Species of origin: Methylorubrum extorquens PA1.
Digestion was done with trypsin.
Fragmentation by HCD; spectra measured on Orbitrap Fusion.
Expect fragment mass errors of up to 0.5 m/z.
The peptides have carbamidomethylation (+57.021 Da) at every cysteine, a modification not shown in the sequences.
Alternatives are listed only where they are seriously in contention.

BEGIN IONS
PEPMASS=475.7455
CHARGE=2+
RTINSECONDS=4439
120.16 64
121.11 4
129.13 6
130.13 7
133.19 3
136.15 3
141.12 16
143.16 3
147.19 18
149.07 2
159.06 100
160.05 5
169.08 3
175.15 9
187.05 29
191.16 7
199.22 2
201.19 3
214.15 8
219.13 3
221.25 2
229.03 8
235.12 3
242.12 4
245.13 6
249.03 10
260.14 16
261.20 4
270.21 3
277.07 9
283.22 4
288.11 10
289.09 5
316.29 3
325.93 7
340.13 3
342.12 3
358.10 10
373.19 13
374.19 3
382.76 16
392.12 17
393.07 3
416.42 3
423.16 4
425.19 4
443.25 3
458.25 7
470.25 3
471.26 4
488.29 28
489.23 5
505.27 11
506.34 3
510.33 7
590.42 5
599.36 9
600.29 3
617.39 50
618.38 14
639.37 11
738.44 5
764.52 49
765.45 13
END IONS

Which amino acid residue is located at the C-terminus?
Lysine (K).

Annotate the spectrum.
- y_1, 147.19
- y_2, 260.14
- y_3, 373.19
- y_4, 488.29
- y_5, 617.39
- y_6, 764.52
- y_6^2, 382.76
- b_2, 187.05
- y_1-H2O, 129.13
- y_1-NH3, 130.13
- y_4-H2O, 470.25
- y_4-NH3, 471.26
- y_5-H2O, 599.36
- b_2-H2O, 169.08
- a_2, 159.06
- imm F, 120.16
- y_3 isotope, 374.19
- y_4 isotope, 489.23
- y_5 isotope, 618.38
- y_6 isotope, 765.45

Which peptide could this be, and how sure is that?
DAFEDLLK
Estimated probability: 99%
Also possible: nothing close

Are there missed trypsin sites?
No site was missed.

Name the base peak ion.
m/z 159.06 corresponds to a_2, i.e. the first 2 residues (DA), charge 1+, minus CO.